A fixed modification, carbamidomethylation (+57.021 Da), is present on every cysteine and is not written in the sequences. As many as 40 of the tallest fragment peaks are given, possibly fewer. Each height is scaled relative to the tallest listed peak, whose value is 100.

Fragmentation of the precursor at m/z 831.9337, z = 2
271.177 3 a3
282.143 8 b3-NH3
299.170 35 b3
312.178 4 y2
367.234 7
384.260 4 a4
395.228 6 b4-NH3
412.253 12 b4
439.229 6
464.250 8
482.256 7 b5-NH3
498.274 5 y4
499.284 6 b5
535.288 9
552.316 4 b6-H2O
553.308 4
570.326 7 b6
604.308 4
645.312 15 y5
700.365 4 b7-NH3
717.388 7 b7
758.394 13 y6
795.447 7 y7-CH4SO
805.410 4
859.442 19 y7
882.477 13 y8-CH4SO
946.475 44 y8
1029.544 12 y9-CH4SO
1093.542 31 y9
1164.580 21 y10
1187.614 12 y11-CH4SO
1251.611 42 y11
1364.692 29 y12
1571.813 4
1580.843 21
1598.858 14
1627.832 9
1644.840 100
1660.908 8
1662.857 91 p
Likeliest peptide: QGIISAFSTIM(+15.99)SVHR (0.99)
PTMs: oxidation on M11 | Chemical formula: C72H119N21O22S | Mass error: -1.9 ppm | Intensity explained: 70% | Bonds covered: 10 of 14 | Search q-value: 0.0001 | Organism: Mus musculus | Residues the ladder does not order: Q1-I3, S12-V13, H14-R15

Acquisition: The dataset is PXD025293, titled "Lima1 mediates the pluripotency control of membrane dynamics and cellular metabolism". Sampled organism(s): Mus musculus. The sample: treatment: proximity-dependent biotinylation of Lima1 interactors; extract: anti-biotin antibody enrichment of biotinylated peptides. Digested with trypsin. Mass spectrometer used: timsTOF Pro. Fragment peaks have been charge-reduced to 1+ wherever their charge could be determined.